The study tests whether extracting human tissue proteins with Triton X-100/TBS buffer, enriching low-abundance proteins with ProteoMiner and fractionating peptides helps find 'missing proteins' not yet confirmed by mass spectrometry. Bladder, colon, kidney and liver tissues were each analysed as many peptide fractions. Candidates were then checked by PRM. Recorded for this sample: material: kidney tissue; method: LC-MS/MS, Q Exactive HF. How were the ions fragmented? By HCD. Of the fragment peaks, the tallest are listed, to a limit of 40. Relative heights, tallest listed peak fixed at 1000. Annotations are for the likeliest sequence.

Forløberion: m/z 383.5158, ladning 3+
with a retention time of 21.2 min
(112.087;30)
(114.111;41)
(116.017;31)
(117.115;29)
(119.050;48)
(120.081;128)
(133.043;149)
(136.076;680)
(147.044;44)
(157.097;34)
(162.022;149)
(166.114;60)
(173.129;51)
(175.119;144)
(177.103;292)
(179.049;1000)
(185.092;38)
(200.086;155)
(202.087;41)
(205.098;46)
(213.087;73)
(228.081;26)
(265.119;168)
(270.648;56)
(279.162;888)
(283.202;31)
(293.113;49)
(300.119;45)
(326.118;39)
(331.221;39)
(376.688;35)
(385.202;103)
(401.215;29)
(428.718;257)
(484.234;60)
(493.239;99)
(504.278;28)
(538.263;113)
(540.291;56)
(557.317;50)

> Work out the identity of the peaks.
112.09  immonium R-NH3
136.08  immonium Y
157.10  SP-CO internal
166.11  y2(2+)
175.12  y1
185.09  SP internal
213.09  PD internal
265.12  a2
270.65  y4-NH3(2+)
279.16  y4(2+)
293.11  b2
300.12  SPD internal
331.22  y2
376.69  y6-NH3(2+)
385.20  y6(2+)
428.72  y7(2+)
484.23  y8-H2O(2+)
493.24  y8(2+)
540.29  y4-NH3
557.32  y4

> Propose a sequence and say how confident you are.
YESPDPERR [secure]

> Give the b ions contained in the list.
b2.

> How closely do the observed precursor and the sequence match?
The theoretical m/z is 383.5159, which gives an error of -0.2 ppm.

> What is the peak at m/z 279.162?
Peak at m/z 279.162, assigned y4(2+): the last 4 residues (PERR), charge 2+.

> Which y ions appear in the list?
y1, y2, y4, y6, y7 and y8.